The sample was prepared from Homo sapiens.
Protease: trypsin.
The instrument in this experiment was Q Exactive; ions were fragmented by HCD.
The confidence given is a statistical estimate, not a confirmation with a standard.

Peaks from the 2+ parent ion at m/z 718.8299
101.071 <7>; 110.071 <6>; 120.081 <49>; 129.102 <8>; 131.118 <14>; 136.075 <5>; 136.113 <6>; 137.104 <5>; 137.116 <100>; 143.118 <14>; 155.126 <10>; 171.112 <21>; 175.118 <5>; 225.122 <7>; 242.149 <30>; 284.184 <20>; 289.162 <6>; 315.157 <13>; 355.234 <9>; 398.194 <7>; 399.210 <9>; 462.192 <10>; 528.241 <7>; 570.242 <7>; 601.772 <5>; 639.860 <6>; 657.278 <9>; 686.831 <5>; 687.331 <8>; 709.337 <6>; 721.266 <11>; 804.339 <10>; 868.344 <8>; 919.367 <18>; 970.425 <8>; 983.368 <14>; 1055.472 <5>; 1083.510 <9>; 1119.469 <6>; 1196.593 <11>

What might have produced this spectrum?
VAFK(+8.01)DFSGDM(+15.99)C(+57.02)K(+8.01) (99%)

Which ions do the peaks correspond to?
imm(F) (120.08), y1-H2O (137.12), a2 (143.12), y1 (155.13), b2 (171.11), y2 (315.16), y3-CH4SO (398.19), FK(+8.01)D internal (399.21), y3 (462.19), y5-CH4SO (570.24), y6-CH4SO (657.28), parent-CH4SO^2 (686.83), parent-CH4SO^2+i (687.33), y6 (721.27), y7-CH4SO (804.34), y7 (868.34), y8-CH4SO (919.37), y8 (983.37), y9-CH4SO (1055.47), y9 (1119.47)

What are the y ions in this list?
y1, y2, y3, y6, y7, y8 and y9.

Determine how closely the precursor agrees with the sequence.
The calculated m/z comes out at 718.8296, for an error of +0.4 ppm.